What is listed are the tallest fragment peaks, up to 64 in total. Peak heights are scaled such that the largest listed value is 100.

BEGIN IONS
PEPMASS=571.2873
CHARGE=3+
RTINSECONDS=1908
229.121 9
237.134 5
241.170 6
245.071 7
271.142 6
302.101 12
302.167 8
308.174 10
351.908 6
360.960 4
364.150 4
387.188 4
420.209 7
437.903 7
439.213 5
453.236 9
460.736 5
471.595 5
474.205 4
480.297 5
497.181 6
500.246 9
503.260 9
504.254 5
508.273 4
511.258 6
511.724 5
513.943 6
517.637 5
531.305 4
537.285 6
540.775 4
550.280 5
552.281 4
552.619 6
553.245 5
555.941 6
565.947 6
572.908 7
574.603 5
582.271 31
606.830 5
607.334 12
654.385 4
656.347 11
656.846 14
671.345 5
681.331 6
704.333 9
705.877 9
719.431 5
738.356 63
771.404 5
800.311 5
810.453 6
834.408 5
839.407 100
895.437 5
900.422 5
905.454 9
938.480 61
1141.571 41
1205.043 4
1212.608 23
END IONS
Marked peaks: [(1141.571, "y10"), (1212.608, "y11"), (656.846, "y12++ iso1"), (302.101, "b3"), (656.347, "y12++"), (705.877, "y13++"), (905.454, "y8"), (453.236, "y8++"), (552.619, "y15+++ iso1"), (834.408, "y7"), (552.281, "y15+++")]
ID: GDEVVAHVAEVMKGDR
Assignment confidence: 90%
Other contenders: nothing close
Calculated monoisotopic mass: 1710.8359 Da
Share of listed intensity explained: 21%
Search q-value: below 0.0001
Protein match: DUF2853 domain-containing protein (BruAb1_1395, Q57CA8)
Residues: 67-82
Organism: Brucella abortus
Order not fixed by the main ion series: D2-E3, H7-V8, E10-R16

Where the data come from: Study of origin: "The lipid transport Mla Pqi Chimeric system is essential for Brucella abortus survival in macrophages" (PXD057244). Organism of origin: Brucella abortus. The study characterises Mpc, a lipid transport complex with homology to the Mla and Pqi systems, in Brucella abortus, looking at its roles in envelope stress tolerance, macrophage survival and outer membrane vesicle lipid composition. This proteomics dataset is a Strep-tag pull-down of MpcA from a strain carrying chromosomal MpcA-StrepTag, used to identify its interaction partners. Conditions of this sample: material: cell lysate; extract: Strep-tag affinity pull-down of MpcA (MagStrep XT beads). enzyme=trypsin. The instrument was timsTOF Pro.